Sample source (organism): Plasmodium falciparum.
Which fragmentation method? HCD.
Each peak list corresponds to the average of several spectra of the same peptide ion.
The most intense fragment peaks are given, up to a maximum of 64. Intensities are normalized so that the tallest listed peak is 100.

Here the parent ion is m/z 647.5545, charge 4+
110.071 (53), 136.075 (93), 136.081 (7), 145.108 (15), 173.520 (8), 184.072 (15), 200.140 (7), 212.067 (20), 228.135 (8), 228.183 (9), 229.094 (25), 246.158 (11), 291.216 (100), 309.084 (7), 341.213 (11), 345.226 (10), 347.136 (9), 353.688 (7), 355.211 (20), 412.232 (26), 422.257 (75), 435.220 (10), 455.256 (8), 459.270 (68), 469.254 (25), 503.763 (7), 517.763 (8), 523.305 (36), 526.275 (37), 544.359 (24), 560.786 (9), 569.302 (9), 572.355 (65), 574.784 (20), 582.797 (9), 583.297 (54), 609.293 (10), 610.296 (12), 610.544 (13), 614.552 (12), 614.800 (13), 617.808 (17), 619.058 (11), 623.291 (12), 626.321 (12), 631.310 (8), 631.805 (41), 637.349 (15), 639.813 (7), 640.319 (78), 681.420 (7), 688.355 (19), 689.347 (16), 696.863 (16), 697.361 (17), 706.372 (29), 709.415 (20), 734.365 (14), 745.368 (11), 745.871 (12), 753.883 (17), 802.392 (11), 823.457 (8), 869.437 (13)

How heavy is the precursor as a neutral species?
Applying (m/z − 1.00728) × 4 yields 2586.189 Da.

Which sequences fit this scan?
[iTRAQ4plex]-TVNIHNNNNNLNNYS[Phospho]NTMK[iTRAQ4plex]
ID confidence: 0.99

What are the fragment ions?
110.071 [imm. H] | 136.075 [imm. Y] | 145.108 [whole tag] | 200.140 [int NI-CO] | 228.135 [int NI] | 229.094 [int NN] | 246.158 [b1] | 291.216 [y1] | 345.226 [b2] | 347.136 [int NTM] | 353.688 [y5-H3PO4^2+] | 355.211 [b5^2+] | 412.232 [b6^2+] | 422.257 [y2] | 435.220 [y6-H3PO4^2+] | 459.270 [b3] | 469.254 [b7^2+] | 517.763 [b8-NH3^2+] | 523.305 [y3] | 526.275 [b8^2+] | 544.359 [a4] | 572.355 [b4] | 574.784 [b9-NH3^2+] | 583.297 [b9^2+] | 631.310 [b10-H2O^2+] | 631.805 [b10-NH3^2+] | 637.349 [y4] | 640.319 [b10^2+] | 681.420 [a5] | 696.863 [b11^2+] | 697.361 [b11^2+ isotope] | 706.372 [y5-H3PO4] | 709.415 [b5] | 745.368 [b12-NH3^2+] | 745.871 [b12-NH3^2+ isotope] | 753.883 [b12^2+] | 802.392 [b13-NH3^2+] | 823.457 [b6] | 869.437 [y6-H3PO4]

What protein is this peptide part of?
Metacaspase-2 (MCA2, Q8IL84), residues 654 to 672.

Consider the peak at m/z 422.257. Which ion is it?
At m/z 422.257: y2, corresponding to the last 2 residues (MK), charge 1+.

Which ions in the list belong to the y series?
y1, y2, y3 and y4.

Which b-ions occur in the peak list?
b1, b2, b3, b4, b5, b6, b7, b8, b9, b10, b11 and b12.